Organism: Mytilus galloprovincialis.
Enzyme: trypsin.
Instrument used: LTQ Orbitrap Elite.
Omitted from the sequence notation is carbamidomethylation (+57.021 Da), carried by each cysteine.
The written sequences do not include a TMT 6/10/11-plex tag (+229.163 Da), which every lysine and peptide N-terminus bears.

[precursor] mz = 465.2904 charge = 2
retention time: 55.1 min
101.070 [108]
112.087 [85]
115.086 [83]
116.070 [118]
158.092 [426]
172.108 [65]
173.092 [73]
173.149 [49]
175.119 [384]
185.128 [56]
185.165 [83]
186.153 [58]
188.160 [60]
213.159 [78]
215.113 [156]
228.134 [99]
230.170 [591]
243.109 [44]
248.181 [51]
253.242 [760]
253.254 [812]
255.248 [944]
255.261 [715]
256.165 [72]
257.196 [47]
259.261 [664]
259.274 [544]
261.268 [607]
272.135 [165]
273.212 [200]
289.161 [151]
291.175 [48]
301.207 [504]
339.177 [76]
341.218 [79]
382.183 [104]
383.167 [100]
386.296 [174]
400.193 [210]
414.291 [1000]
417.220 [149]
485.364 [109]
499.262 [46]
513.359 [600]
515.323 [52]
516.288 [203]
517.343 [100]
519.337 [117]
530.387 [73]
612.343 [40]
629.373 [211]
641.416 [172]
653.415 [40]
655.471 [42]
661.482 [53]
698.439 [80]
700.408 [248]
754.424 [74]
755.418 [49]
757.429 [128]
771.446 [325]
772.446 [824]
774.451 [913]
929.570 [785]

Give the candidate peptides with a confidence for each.
ALVQGGR
Confidence: 99%
Could also be: none in contention

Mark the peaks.
101.070 immonium Q, 112.087 immonium R-NH3, 158.092 y1-NH3, 175.119 y1, 215.113 y2-NH3, 230.170 tag ion, 243.109 int QGG, 272.135 y3-NH3, 273.212 a1, 289.161 y3, 301.207 b1, 341.218 int LVQ, 386.296 a2, 400.193 y4-NH3, 414.291 b2, 417.220 y4, 485.364 a3, 499.262 y5-NH3, 513.359 b3, 516.288 y5, 612.343 y6-NH3, 629.373 y6, 641.416 b4, 698.439 b5, 929.570 parent

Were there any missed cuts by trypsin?
None present.

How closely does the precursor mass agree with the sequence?
The calculated m/z equals 465.2901; accordingly, the error equals +0.6 ppm.